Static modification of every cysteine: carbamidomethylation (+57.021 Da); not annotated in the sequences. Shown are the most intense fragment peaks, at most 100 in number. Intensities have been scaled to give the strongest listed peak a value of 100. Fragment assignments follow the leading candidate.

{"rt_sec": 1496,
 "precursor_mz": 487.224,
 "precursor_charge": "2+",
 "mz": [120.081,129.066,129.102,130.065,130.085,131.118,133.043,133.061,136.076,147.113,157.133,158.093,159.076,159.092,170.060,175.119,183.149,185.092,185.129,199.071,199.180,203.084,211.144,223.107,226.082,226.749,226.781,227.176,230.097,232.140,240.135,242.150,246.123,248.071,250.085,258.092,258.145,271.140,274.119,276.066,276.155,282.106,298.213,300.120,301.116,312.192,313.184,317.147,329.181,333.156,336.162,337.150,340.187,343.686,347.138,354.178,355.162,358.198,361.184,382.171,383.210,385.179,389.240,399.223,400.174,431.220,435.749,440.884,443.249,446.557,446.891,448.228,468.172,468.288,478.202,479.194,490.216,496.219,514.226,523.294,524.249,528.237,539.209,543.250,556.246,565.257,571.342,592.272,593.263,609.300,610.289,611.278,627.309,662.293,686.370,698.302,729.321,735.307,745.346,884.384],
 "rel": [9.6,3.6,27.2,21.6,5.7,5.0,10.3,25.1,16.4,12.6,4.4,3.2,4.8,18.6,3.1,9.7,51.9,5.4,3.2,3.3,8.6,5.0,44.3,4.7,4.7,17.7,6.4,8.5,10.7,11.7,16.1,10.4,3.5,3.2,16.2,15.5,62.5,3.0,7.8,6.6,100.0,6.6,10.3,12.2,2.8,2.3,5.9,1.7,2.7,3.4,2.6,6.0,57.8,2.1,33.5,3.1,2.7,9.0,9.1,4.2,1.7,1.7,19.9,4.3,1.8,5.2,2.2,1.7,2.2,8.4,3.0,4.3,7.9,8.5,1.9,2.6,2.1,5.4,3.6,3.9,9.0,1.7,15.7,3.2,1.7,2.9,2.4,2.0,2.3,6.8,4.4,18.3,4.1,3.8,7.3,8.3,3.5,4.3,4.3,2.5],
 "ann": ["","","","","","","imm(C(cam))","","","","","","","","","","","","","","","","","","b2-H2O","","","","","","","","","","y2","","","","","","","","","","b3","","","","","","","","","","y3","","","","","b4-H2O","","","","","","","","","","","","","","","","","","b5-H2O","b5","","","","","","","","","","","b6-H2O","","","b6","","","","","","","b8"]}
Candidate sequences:
  ENGVNIPCA, probability 70%
Neutral mass: 972.433 Da

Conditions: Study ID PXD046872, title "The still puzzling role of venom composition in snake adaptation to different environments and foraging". Conditions of this sample: material: venom (pooled per species); extract: in-solution tryptic digest (FASP); setting: wild-caught, Amazon rainforest. The peptides result from digestion with trypsin. For these measurements the instrument was Orbitrap Exploris 480.